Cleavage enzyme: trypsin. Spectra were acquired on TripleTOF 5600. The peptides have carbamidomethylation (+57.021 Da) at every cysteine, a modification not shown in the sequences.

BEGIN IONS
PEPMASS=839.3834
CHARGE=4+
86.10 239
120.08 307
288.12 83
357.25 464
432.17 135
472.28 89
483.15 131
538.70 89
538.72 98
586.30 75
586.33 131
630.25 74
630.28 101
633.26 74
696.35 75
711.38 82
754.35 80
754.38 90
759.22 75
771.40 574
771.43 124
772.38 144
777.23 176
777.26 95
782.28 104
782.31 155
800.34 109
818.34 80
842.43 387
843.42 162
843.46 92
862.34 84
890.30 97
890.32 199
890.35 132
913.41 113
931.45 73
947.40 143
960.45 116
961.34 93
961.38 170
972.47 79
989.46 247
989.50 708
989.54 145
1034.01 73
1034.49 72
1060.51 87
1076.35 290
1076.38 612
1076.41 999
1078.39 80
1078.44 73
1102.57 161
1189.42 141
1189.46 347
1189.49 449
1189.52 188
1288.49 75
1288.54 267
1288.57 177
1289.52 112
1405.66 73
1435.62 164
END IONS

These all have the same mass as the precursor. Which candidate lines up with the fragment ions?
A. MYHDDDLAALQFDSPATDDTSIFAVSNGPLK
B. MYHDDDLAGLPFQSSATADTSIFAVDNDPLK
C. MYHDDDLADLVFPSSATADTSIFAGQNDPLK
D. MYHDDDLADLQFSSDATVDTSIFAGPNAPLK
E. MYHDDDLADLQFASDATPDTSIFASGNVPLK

Choice C (MYHDDDLADLVFPSSATADTSIFAGQNDPLK). Match counts for b and y ions: 5 for A, 7 for B, 17 for C, 8 for D and 8 for E.

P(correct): 99%
Peak annotations:
ion	m/z
y3 +PLK	357.25
y4 +D	472.28
y5 +N	586.33
y7 +GQ	771.40
y8 +A	842.43
y9 +F	989.50
y10 +I	1102.57
y20^2	1034.01
b3 +MYH	432.17
b6 +DDD	777.26
b7 +L	890.32
b8 +A	961.38
b9 +D	1076.41
b9^2	538.70
b10 +L	1189.49
b11 +V	1288.54
b12 +F	1435.62
y6-18	696.35
y7-17	754.38
y9-17	972.47
y11-18^2	586.30
a7	862.34
HDDD internal	483.15